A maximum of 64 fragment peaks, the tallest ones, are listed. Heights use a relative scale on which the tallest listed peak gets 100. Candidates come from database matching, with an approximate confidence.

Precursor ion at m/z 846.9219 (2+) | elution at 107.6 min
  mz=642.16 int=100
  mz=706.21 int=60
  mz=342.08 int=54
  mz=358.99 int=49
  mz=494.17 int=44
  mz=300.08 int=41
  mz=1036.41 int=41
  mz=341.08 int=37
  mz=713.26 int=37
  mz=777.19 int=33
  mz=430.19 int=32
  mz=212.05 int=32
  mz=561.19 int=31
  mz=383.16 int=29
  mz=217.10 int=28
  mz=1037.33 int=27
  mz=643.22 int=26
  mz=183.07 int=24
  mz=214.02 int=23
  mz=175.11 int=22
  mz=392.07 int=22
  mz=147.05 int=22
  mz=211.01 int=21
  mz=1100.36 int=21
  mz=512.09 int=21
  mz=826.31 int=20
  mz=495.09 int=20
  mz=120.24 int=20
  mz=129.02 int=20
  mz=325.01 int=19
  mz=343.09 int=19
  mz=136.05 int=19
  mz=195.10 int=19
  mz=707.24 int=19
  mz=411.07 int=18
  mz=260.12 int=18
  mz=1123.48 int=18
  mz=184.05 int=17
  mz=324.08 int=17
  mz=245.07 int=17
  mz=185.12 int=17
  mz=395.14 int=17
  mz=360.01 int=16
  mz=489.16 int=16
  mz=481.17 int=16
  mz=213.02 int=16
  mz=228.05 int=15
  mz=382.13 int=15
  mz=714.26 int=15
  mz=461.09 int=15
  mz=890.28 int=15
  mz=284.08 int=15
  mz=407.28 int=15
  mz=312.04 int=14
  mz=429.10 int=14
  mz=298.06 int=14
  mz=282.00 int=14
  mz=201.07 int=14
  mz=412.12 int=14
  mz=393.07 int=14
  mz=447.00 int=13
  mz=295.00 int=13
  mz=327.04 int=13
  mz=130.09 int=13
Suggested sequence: NPFM[Oxidation]SPLLAPDSM[Oxidation]LK
Match probability: 99%
PTMs: oxidation on M4 and oxidation on M13 | Molecular formula: C75H121N17O23S2 | Calculated mass: 1691.8263 Da | Share of listed intensity explained: 34% | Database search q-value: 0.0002 | Protein's organism: Homo sapiens | Neutral mass: 1691.829 Da | Order taken from the database: N1-P2, M4-S5, P6-L7, P10-D11
Interpreted peaks: 129.02 = y1-H2O; 147.05 = y1; 195.10 = b2-NH3; 212.05 = b2; 260.12 = y2; 341.08 = b3-H2O; 342.08 = b3-NH3; 358.99 = b3; 360.01 = b3 iso1; 407.28 = y3; 489.16 = b4-NH3; 494.17 = y4; 495.09 = y4 iso1; 706.21 = y6; 707.24 = y6 iso1; 777.19 = y7; 890.28 = y8; 1100.36 = y10

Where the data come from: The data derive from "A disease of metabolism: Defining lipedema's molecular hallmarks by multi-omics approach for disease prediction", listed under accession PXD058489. Sample: Homo sapiens. Recorded for this sample: run type: fraction series; material: subcutaneous adipose tissue; fraction: gel slice 1. The digesting enzyme was trypsin. Spectra were acquired on Orbitrap Fusion Lumos. Expect fragment mass errors of up to 0.5 m/z.